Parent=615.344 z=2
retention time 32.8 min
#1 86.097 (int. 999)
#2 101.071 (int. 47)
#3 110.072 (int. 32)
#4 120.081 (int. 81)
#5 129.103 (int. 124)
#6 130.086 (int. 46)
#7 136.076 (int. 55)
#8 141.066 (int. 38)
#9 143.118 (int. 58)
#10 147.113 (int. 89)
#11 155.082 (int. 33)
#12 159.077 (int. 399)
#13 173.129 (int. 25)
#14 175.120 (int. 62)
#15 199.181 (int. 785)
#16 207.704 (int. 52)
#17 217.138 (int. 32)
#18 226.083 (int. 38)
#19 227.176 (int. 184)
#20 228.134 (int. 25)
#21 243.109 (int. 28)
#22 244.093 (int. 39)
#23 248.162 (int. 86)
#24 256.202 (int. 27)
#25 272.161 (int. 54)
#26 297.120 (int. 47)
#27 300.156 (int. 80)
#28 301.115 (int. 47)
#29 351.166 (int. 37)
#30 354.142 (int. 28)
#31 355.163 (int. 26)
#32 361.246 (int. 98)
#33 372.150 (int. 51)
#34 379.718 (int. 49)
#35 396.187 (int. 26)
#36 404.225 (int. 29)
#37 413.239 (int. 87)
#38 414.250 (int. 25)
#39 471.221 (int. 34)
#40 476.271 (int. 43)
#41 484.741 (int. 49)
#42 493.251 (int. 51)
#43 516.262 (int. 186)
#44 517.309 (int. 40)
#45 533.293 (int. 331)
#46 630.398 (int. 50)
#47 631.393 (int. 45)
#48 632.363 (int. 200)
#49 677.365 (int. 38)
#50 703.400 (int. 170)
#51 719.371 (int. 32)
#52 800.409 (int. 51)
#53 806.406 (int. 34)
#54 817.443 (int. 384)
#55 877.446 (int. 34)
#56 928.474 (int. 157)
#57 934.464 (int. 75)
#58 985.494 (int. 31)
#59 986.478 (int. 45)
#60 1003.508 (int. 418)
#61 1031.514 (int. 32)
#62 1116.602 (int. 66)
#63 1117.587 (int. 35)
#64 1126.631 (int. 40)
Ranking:
1) IIE(cam)NAVGDLTK, good
Modified residues: carbamidomethylation on E3
Calculated mass: 1228.6663 Da
Intensity explained: 71%
Bond coverage: 10 of 10
Order taken from the database: none
Matched peaks:
| m/z | ion |
|---|---|
| 86.097 | imm(L/I) |
| 129.103 | y1-18 |
| 130.086 | y1-17 |
| 147.113 | y1 |
| 199.181 | a2 |
| 227.176 | b2 |
| 228.134 | int(AVG) |
| 248.162 | y2 |
| 272.161 | int(IE(cam)-28) |
| 300.156 | int(IE(cam)) |
| 301.115 | int(E(cam)N) |
| 354.142 | int(E(cam)NA-18) |
| 361.246 | y3 |
| 372.150 | int(E(cam)NA) |
| 413.239 | b3 |
| 471.221 | int(E(cam)NAV) |
| 476.271 | y4 |
| 493.251 | y9-18^2 |
| 516.262 | y5-17 |
| 533.293 | y5 |
| 632.363 | y6 |
| 703.400 | y7 |
| 800.409 | y8-17 |
| 817.443 | y8 |
| 985.494 | y9-18 |
| 986.478 | y9-17 |
| 1003.508 | y9 |
| 1116.602 | y10 |

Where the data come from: organism=Burkholderia sp. H5.7(2011). Sample details: strain: SRS-46; genome: SAMN08567954; material: cells; treatment: uranyl nitrate; dose: 1000 µM uranium; time: 1 day; medium: 4 M medium with 0.04% yeast extract. Peptides were produced with trypsin as the protease. Instrument: Q Exactive.